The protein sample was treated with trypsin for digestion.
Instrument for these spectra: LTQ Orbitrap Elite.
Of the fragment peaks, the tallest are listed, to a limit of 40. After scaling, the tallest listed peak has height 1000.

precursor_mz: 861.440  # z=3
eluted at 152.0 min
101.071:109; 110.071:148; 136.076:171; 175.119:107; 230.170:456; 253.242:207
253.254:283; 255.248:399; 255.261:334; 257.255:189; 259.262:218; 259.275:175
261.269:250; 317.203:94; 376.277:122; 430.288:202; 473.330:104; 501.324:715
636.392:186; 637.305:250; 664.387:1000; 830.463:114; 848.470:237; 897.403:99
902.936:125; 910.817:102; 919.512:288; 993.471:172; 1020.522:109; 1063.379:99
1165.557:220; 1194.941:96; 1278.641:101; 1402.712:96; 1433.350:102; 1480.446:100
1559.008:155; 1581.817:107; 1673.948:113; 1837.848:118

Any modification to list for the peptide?
Reportable modification: yes; a TMT 6/10/11-plex tag on the N-terminus.

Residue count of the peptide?
21 amino acid residues.

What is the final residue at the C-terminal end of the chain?
Arginine [R].

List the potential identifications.
[+229.1629]-TVAYPSAQQELATLQDYANNR (99%)

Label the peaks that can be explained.
immonium Q at 101.071, immonium Y at 136.076, y1 at 175.119, whole tag at 230.170, b2 at 430.288, a3 at 473.330, b3 at 501.324, a4 at 636.392, y5 at 637.305, b4 at 664.387, b6-H2O at 830.463, b6 at 848.470, y16-NH3^2 at 902.936, b7 at 919.512, y8 at 993.471, y10 at 1165.557, y11 at 1278.641

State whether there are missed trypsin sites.
The peptide contains none.

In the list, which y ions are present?
y1, y5, y8, y10 and y11.

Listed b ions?
b2, b3, b4, b6 and b7.

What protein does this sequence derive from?
Peptidase M3A/M3B catalytic domain-containing protein (MGAL_10B067215, A0A8B6FN77), residues 159 to 179.